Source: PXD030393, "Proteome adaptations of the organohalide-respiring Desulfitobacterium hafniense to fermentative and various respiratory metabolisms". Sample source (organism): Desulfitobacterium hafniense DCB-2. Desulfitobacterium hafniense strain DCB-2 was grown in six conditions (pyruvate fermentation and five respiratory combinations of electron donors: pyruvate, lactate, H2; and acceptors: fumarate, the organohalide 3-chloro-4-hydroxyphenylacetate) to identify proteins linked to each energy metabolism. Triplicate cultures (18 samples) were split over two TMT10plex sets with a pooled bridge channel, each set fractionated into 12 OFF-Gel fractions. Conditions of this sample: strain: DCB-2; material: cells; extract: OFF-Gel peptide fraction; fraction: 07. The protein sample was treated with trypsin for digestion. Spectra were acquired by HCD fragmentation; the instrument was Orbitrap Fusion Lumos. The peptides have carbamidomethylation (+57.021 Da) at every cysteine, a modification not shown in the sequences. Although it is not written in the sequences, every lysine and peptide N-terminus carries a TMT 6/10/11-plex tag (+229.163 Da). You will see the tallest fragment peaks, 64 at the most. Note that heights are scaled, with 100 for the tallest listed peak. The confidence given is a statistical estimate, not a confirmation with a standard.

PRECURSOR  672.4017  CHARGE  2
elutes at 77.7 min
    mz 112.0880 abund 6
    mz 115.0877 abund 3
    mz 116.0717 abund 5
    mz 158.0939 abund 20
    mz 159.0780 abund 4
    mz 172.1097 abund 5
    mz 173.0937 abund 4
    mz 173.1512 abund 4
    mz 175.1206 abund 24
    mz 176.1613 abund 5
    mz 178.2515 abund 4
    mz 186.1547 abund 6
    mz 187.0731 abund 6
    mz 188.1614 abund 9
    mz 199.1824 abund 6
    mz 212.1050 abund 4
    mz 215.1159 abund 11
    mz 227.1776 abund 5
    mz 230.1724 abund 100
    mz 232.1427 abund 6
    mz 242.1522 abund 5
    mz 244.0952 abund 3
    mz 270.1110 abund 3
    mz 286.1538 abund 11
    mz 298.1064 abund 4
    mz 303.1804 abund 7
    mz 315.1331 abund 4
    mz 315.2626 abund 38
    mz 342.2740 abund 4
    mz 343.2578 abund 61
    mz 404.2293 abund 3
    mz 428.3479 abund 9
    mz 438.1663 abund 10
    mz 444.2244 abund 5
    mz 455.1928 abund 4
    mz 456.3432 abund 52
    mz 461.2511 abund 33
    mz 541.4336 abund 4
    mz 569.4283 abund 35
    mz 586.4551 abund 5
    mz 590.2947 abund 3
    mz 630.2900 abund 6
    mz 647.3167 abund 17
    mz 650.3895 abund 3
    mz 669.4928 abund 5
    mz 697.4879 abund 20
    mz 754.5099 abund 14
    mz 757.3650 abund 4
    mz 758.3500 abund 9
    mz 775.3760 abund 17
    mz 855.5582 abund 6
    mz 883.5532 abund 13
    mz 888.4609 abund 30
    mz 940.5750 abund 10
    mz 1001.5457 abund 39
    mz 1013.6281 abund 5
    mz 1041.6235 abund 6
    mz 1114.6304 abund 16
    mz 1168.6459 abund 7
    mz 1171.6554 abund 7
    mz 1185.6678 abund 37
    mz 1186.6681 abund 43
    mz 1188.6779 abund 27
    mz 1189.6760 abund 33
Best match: LLLQGEGTAGR [almost certain]
Modifications: only the fixed ones
Molecular formula: C55[13C]4H103N16[15N]O18
Theoretical neutral mass: 1342.7772 Da
Precursor mass error: +8.7 ppm
Intensity explained: 73%
Bond coverage: 10 of 10
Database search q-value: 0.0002
Protein match: RNA methyltransferase, TrmH family, group 3 (Dhaf_0401, B8G1U5)
Residues: 25-35
Observed mass: 1342.789 Da
Interpreted peaks: 112.0880 [Imm-R-NH3]; 158.0939 [y1-NH3]; 159.0780 [internal GT]; 173.0937 [internal TA]; 175.1206 [y1]; 187.0731 [internal GE]; 199.1824 [internal LL-CO]; 215.1159 [y2-NH3]; 227.1776 [internal LL]; 230.1724 [tag ion]; 232.1427 [y2]; 242.1522 [internal LQ]; 244.0952 [internal GEG]; 286.1538 [y3-NH3]; 303.1804 [y3]; 315.1331 [internal QGE]; 315.2626 [a1]; 343.2578 [b1]; 404.2293 [y4]; 428.3479 [a2]; 444.2244 [y5-NH3]; 456.3432 [b2]; 461.2511 [y5]; 541.4336 [a3]; 569.4283 [b3]; 590.2947 [y6]; 630.2900 [y7-NH3]; 647.3167 [y7]; 669.4928 [a4]; 697.4879 [b4]; 754.5099 [b5]; 757.3650 [y8-H2O]; 758.3500 [y8-NH3]; 775.3760 [y8]; 855.5582 [a6]; 883.5532 [b6]; 888.4609 [y9]; 940.5750 [b7]; 1001.5457 [y10]; 1013.6281 [a8]; 1041.6235 [b8]